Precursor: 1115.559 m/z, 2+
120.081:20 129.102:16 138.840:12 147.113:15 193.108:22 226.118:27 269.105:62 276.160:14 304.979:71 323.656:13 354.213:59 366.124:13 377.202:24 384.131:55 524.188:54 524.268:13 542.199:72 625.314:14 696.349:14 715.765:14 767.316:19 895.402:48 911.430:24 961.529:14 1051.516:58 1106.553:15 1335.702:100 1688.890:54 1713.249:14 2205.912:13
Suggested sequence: HMN[+0.9840]SAPQKPTLLSQATFTEK 99%
Share of listed intensity explained: 76%; Organism: Mus musculus; Observed mass: 2229.103 Da; Residues whose order the peaks leave open: H1-M2, S4-A5, P6-Q7, P9-L12, S13-Q14
Annotation: y12 1335.702; b5 542.199; b2 269.105; internal PQK 354.213; b3 384.131; b5-18 524.188; y15 1688.890; b8 895.402; internal PQ 226.118; y3 377.202; y8 911.430; immonium F 120.081; b7 767.316; y1-18 129.102; y1 147.113; precursor-18^2+ 1106.553; y2 276.160; y6 696.349; y5 625.314; y4 524.268; b3-18 366.124

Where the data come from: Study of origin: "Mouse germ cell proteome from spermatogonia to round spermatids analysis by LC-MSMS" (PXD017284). Source organism: Mus musculus. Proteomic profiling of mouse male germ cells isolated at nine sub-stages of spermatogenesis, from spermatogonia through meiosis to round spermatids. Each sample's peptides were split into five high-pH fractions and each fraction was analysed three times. Sample details: material: male germ cells; fraction: fraction 3. Digestion was done with trypsin. Note that the data were acquired on Q Exactive HF with HCD fragmentation.